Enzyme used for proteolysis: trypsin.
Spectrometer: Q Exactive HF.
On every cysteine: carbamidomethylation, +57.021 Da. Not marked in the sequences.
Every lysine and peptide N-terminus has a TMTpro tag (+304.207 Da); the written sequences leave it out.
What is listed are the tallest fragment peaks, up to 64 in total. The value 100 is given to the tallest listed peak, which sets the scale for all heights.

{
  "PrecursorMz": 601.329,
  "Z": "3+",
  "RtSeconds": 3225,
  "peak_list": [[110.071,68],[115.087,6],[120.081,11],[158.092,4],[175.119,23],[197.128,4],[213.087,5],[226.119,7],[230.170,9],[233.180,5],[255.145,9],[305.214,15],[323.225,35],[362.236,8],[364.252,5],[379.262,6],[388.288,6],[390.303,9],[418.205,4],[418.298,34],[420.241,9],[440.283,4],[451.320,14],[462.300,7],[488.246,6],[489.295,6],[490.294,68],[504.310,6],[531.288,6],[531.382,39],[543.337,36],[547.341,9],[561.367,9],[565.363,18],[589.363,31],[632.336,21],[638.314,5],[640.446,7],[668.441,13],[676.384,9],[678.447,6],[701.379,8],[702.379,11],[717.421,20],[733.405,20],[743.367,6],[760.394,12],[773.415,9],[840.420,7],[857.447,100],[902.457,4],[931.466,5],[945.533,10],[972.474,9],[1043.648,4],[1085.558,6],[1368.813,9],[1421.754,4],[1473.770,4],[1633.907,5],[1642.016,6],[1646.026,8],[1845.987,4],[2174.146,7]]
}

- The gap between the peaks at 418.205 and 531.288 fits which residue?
  A gap of 113.083 fits leucine or isoleucine (L/I), residue mass 113.084.

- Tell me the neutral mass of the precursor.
  1800.965 Da, found by subtracting 1.00728 from the m/z and multiplying the difference by 3.

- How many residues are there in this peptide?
  13 amino acid residues.

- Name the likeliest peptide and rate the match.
  GQVQLDPQTLQDR
How sure: 99%
Other contenders: nothing close

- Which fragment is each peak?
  [(175.119, "y1"), (418.205, "y3"), (531.288, "y4"), (632.336, "y5"), (760.394, "y6"), (857.447, "y7"), (972.474, "y8"), (1085.558, "y9"), (362.236, "b1"), (490.294, "b2"), (589.363, "b3"), (717.421, "b4"), (945.533, "b6"), (158.092, "y1-NH3"), (743.367, "y6-NH3"), (840.420, "y7-NH3"), (462.300, "a2"), (561.367, "a3"), (213.087, "internal DP"), (226.119, "internal PQ"), (305.214, "whole tag")]

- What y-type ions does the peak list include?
  y1, y3, y4, y5, y6, y7, y8 and y9.